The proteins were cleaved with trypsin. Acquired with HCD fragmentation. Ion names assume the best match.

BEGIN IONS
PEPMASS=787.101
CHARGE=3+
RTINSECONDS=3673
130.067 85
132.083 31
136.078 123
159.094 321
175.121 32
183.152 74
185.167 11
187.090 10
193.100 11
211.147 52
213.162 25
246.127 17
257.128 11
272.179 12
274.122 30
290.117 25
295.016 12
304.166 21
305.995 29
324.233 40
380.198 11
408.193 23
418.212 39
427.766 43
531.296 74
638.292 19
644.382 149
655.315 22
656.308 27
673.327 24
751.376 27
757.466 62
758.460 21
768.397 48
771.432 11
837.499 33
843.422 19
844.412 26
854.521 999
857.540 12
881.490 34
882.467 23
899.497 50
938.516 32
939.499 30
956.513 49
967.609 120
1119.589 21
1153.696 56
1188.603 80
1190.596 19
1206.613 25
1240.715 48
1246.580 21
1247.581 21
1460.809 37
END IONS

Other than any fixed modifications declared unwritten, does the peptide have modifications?
Negative.

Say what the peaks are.
- y1, 175.121
- y2, 304.166
- y3, 418.212
- y4, 531.296
- y5, 644.382
- y6, 757.466
- y7, 854.521
- y7(2+), 427.766
- y8, 967.609
- y9, 1153.696
- y10, 1240.715
- y12, 1460.809
- b3, 257.128
- b7, 673.327
- b9, 899.497
- b10, 956.513
- b11, 1119.589
- b12, 1206.613
- y7-17, 837.499
- b7-18, 655.315
- b8-18, 768.397
- b9-18, 881.490
- b9-17, 882.467
- b10-18, 938.516
- b10-17, 939.499
- b12-18, 1188.603
- LP-28 internal, 183.152
- LP internal, 211.147
- SW-28 internal, 246.127
- SW internal, 274.122
- LPI internal, 324.233
- imm Y, 136.078
- imm W, 159.094

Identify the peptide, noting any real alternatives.
QGASVETLLGYSWLPILLNER (99%)

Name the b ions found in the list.
b3, b7, b9, b10, b11 and b12.

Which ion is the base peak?
The peak at m/z 854.521 is y7: the last 7 residues (PILLNER), charge 1+.

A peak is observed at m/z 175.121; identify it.
m/z 175.121 represents y1, namely the last residue (R), charge 1+.

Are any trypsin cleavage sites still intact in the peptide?
Zero.